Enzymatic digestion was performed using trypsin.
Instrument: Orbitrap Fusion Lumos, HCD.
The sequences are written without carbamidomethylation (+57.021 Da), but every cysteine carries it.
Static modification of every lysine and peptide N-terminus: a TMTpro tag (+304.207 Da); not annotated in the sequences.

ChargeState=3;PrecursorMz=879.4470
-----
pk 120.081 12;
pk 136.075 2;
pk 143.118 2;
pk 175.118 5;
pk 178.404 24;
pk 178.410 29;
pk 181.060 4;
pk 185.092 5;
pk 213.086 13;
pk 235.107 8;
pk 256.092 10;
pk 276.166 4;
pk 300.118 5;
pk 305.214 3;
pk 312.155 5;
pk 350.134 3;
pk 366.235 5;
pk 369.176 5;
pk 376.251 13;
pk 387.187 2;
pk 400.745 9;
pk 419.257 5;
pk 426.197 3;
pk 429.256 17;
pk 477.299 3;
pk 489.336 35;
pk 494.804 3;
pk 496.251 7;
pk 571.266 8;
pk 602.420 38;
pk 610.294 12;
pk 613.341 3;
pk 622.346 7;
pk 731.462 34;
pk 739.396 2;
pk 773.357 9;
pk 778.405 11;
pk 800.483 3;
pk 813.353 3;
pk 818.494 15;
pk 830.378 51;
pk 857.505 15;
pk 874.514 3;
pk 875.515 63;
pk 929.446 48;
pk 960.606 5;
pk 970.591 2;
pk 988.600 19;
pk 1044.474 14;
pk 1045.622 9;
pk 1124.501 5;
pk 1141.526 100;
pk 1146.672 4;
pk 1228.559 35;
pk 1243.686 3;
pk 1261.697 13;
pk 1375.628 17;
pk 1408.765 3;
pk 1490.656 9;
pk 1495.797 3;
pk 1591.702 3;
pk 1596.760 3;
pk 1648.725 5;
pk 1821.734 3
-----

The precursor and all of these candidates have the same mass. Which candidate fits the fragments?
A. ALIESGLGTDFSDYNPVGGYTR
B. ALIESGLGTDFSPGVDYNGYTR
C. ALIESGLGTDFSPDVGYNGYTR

Option C.

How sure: 99%
Peak assignments: 120.08 is imm F, 136.08 is imm Y, 175.12 is y1, 185.09 is internal SP, 213.09 is internal PD, 235.11 is internal FS, 276.17 is y2, 300.12 is internal SPD, 305.21 is intact tag, 312.16 is internal PDV, 350.13 is internal DFS, 369.18 is internal PDVG, 376.25 is b1, 387.19 is y6^2, 489.34 is b2, 496.25 is y4, 571.27 is y10^2, 602.42 is b3, 610.29 is y5, 731.46 is b4, 773.36 is y6, 800.48 is b5-H2O, 813.35 is y7-NH3, 818.49 is b5, 830.38 is y7, 857.51 is b6-H2O, 875.52 is b6, 929.45 is y8, 960.61 is a7, 970.59 is b7-H2O, 988.60 is b7, 1044.47 is y9, 1045.62 is b8, 1124.50 is y10-NH3, 1141.53 is y10, 1146.67 is b9, 1228.56 is y11, 1243.69 is b10-H2O, 1261.70 is b10, 1375.63 is y12, 1408.77 is b11, 1490.66 is y13, 1495.80 is b12, 1591.70 is y14, 1648.73 is y15